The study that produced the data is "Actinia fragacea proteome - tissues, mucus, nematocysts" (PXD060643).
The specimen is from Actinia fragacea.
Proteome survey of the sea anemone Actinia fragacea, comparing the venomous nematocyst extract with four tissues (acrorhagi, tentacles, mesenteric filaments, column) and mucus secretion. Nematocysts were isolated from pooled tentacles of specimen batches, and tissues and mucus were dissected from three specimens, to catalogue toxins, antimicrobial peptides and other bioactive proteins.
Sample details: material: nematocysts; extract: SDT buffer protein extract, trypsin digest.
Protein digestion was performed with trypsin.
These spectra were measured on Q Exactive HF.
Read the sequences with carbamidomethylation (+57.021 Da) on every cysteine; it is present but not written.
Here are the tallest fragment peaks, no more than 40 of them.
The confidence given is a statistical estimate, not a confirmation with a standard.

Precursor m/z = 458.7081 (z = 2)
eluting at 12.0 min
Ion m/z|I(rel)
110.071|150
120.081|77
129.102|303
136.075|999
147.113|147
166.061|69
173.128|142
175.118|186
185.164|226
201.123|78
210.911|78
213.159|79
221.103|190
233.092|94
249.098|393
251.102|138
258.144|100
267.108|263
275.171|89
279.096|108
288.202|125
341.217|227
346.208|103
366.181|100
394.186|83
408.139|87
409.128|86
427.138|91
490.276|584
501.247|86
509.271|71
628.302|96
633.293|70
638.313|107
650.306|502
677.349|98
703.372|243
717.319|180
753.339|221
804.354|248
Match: YDEYAQK, probability 99%
Calculated mass: 915.3974 Da; Share of listed intensity explained: 34%; Bond coverage: 6 of 6; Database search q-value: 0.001; Residues the ladder does not order: none
Assignments: y1-H2O 129.102; Y immonium 136.075; y1 147.113; a2 251.102; y2-NH3 258.144; y2 275.171; b2 279.096; y3 346.208; b3 408.139; y4 509.271; y5 638.313; y6 753.339